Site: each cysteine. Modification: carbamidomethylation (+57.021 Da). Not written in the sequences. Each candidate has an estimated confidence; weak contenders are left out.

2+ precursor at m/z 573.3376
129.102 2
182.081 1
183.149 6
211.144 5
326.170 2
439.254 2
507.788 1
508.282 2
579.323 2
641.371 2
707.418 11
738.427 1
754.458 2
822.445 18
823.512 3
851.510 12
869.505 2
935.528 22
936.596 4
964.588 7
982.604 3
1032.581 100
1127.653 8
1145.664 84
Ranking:
1) LPIDKRQLY (0.99)
Modifications: none
Elemental formula: C53H88N14O14
Theoretical neutral mass: 1144.6604 Da
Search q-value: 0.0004
Peak assignments:
| m/z | ion |
|---|---|
| 182.081 | y1 |
| 183.149 | a2 |
| 211.144 | b2 |
| 326.170 | int(PID) |
| 439.254 | b4 |
| 507.788 | y8-H2O 2+ |
| 508.282 | y8-NH3 2+ |
| 579.323 | y4 |
| 707.418 | y5 |
| 738.427 | int(PIDKRQ) |
| 822.445 | y6 |
| 823.512 | a7 |
| 851.510 | b7 |
| 935.528 | y7 |
| 936.596 | a8 |
| 964.588 | b8 |
| 1032.581 | y8 |
| 1145.664 | precursor |

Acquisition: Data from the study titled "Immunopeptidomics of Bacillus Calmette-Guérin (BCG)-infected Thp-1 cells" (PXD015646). Sample conditions: organism: Homo sapiens infected with Mycobacterium bovis BCG; strain: THP-1; material: macrophage-like cells (PMA-differentiated); treatment: infection with BCG-GFP; extract: HLA class I-bound peptides (W6/32 immunoprecipitation); fraction: pooled odd HPLC fractions. Measurement was carried out with no protease digestion. The mass spectrometer was Orbitrap Fusion Lumos.